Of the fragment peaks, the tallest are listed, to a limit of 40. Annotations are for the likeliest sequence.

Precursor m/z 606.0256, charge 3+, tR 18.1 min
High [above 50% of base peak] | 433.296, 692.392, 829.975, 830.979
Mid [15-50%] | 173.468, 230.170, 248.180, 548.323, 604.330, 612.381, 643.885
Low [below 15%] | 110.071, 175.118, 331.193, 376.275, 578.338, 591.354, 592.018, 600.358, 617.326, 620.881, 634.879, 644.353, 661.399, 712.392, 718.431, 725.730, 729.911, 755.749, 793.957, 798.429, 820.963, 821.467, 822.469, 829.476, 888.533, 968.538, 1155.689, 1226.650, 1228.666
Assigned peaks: [(230.170, "whole tag"), (331.193, "b4(2+)"), (376.275, "y1"), (433.296, "y2"), (548.323, "y3"), (578.338, "b10(2+)"), (634.879, "b11(2+)"), (644.353, "b4-17"), (692.392, "b12(2+)"), (712.392, "b13-17(2+)"), (718.431, "y5"), (798.429, "b6-17"), (888.533, "y7"), (968.538, "b8-17")]
Best candidate: [+229.1629]-SSTRPGLGLGLN[+0.9840]GK[+229.1629]
Confidence in the match: 99%
Next best: none found
PTMs: a TMT 6/10/11-plex tag on the N-terminus, deamidation on N12 and a TMT 6/10/11-plex tag on K14
Monoisotopic mass: 1815.0620 Da
Mass error: -3.9 ppm
Protein match: Exocyst complex component Sec8 (CTHT_0061930, G0SE01)
Protein positions: 489-502

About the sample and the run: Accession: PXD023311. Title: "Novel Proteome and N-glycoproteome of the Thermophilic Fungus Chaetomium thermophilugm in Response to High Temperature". Organism: Thermochaetoides thermophila. Sample conditions: strain: CGMCC 3.17990; material: mycelium; medium: CCM medium; time: 3 days growth; temperature: 30, 50 and 55 °C mixed in one TMT set; fraction: 1. Enzyme used for proteolysis: trypsin. Mass spectrometer Q Exactive Plus, fragmentation HCD.